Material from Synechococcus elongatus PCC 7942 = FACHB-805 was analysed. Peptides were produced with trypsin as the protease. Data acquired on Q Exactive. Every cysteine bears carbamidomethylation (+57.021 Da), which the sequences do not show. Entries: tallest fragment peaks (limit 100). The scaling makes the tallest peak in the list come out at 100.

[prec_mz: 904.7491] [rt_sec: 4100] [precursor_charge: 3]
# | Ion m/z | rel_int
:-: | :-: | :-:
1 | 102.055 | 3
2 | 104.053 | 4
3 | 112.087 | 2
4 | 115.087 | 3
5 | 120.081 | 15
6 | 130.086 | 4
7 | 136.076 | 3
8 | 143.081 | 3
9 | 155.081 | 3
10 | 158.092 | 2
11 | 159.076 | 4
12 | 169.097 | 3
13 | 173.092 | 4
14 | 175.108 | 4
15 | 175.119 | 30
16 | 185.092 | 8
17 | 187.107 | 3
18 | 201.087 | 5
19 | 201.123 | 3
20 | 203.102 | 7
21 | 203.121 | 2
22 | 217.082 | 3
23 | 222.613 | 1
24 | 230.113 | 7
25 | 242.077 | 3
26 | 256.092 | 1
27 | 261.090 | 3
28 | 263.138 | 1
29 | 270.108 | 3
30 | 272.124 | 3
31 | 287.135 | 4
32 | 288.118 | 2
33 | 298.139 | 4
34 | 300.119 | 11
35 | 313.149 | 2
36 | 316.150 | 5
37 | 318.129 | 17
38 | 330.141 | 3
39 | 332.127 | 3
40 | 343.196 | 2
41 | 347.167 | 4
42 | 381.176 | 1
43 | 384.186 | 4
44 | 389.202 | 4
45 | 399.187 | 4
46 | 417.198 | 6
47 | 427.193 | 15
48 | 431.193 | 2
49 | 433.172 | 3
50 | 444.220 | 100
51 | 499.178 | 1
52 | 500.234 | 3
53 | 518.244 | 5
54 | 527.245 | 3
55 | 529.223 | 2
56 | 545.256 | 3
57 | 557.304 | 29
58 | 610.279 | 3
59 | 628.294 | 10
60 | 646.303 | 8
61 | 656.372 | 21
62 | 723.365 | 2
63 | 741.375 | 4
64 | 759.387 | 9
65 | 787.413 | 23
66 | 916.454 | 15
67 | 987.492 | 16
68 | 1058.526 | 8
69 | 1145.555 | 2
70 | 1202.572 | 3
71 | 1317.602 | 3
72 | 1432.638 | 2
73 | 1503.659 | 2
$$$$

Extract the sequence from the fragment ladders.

From precursor m/z 904.7491 and charge 3+, the neutral mass comes to 2711.225 Da.

y ladder, read from the C-terminal end, beginning with water plus a proton (19.018):
y1 175.119: +156.101 = R
y3 347.167: +172.048 = maybe D + G; order not shown
y4 444.220: +97.053 = P
y5 557.304: +113.084 = L/I
y6 656.372: +99.068 = V
y7 787.413: +131.041 = M
y8 916.454: +129.041 = E
y9 987.492: +71.038 = A
y10 1058.526: +71.034 = A
y11 1145.555: +87.029 = S
y12 1202.572: +57.017 = G
y13 1317.602: +115.030 = D
y14 1432.638: +115.036 = D
y15 1503.659: +71.021 = A
Between the last y ion and the whole peptide (MH+): 1208.57 = a gap, left open

b ladder from the N-terminus, baseline proton = 1.007:
b2 203.102: +202.095 = maybe A + M, or T + T; order not shown
b3 318.129: +115.027 = D
b4 417.198: +99.069 = V
b5 518.244: +101.046 = T
b ion 646.303: +128.059 = maybe Q, or A + G; order not shown
b ion 759.387: +113.084 = L/I

b 759.387 plus y 1503.659 differs from the neutral mass plus two protons by 450.19 = a gap, left open

What the steps support is (202.095 Da)DVT(128.059 Da)L(450.19 Da)ADDGSAAEMVLP(172.048 Da)R; they leave the rest open. Read L as L or I.

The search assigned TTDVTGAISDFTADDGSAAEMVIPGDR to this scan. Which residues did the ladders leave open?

202.095: TT, 202.095 by calculation
128.059: GA, 128.059 by calculation
450.19: SDFT, 450.175 by calculation
172.048: GD, 172.048 by calculation
Calculated mass 2711.223 Da; observed 2711.225 Da.

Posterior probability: 99%
What each peak is: 175.119 = y1; 347.167 = y3; 444.220 = y4; 222.613 = y4²⁺; 557.304 = y5; 656.372 = y6; 787.413 = y7; 916.454 = y8; 987.492 = y9; 1058.526 = y10; 1145.555 = y11; 1202.572 = y12; 1317.602 = y13; 1432.638 = y14; 1503.659 = y15; 203.102 = b2; 318.129 = b3; 417.198 = b4; 518.244 = b5; 646.303 = b7; 759.387 = b8; 158.092 = y1-NH3; 330.141 = y3-NH3; 427.193 = y4-NH3; 185.092 = b2-H2O; 300.119 = b3-H2O; 399.187 = b4-H2O; 500.234 = b5-H2O; 628.294 = b7-H2O; 741.375 = b8-H2O; 175.108 = a2; 389.202 = a4; 115.087 = int AA-CO; 143.081 = int AA; 155.081 = int PG; 159.076 = int TG; 173.092 = int TA; 201.087 = int AE; 201.123 = int VT; 217.082 = int TD; 230.113 = int TGA; 261.090 = int EM; 270.108 = int PGD; 272.124 = int AAE; 287.135 = int GSAA; 288.118 = int TAD; 298.139 = int TDV-H2O; 316.150 = int TDV; 332.127 = int AEM; 343.196 = int TGAI; 431.193 = int AEMV; 102.055 = immonium E; 104.053 = immonium M; 112.087 = immonium R-NH3; 120.081 = immonium F